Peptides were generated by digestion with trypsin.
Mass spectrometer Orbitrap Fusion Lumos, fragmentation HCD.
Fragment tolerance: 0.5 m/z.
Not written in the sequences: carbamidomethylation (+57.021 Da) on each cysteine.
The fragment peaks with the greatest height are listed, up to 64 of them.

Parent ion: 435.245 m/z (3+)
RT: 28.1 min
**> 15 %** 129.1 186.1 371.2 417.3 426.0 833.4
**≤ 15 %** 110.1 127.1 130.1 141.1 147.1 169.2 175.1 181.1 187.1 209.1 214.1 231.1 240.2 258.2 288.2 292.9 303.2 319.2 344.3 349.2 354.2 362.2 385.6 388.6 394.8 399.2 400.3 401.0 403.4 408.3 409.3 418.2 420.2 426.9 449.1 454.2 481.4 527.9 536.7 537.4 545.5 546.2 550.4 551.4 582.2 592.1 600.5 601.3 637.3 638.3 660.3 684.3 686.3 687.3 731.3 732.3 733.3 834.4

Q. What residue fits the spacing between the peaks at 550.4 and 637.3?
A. The gap is 86.9, which matches serine (S), residue mass 87.0.

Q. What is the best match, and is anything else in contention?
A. NVEKPVSTSSKK (prob. 99%)

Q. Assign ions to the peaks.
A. 147.1 (y1); 362.2 (y3); 550.4 (y5); 637.3 (y6); 319.2 (y6++); 833.4 (y8); 417.3 (y8++); 481.4 (y9++); 214.1 (b2); 129.1 (y1-H2O); 344.3 (y3-H2O); 454.2 (b4-NH3); 186.1 (a2); 551.4 (y5 isotope); 638.3 (y6 isotope); 834.4 (y8 isotope)

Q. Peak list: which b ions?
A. b2.

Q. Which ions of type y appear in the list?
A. y1, y3, y5, y6, y8 and y9.

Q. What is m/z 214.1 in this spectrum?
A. The m/z 214.1 peak is b2, meaning the first 2 residues (NV), charge 1+.

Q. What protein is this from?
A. Adhesion G protein-coupled receptor A3 (Adgra3, Q7TT36), residues 1241 to 1252.